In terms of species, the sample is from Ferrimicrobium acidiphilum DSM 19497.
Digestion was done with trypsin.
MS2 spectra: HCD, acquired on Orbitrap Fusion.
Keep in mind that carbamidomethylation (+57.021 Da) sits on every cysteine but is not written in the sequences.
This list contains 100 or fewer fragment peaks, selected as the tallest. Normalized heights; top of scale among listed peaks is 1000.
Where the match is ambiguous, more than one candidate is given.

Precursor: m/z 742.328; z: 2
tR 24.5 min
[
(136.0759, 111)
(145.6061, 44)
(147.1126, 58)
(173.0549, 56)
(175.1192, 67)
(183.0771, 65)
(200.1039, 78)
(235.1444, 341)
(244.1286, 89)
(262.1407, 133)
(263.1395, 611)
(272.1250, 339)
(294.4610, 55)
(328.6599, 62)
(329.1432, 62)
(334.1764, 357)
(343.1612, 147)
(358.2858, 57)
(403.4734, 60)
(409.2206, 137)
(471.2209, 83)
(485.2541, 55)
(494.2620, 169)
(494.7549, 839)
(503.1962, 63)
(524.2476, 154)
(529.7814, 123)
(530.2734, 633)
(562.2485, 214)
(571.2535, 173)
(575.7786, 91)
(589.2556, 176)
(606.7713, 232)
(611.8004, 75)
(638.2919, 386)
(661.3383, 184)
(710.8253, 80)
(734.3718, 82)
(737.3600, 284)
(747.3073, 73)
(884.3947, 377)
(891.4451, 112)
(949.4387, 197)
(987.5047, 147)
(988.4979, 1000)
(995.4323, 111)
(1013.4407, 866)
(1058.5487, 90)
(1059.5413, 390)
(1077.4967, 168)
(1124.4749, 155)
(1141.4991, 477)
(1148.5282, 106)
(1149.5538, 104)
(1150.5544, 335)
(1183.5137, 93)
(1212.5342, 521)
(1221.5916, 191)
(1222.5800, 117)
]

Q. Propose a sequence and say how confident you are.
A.
1. DGVAQEM(ox)VNDYAR - very strong, 99%

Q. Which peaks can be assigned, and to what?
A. imm. Y 136.0759, b2 173.0549, y1 175.1192, a3 244.1286, b3 272.1250, b4 343.1612, y3 409.2206, b5 471.2209, y4 524.2476, y9-H2O^2 562.2485, y9^2 571.2535, y10^2 606.7713, y5 638.2919, y6 737.3600, b7 747.3073, y7 884.3947, y8-CH4SO 949.4387, y8-H2O 995.4323, y8 1013.4407, y9-CH4SO 1077.4967, y9-NH3 1124.4749, y9 1141.4991, y10 1212.5342

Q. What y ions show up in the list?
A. y1, y3, y4, y5, y6, y7, y8, y9 and y10.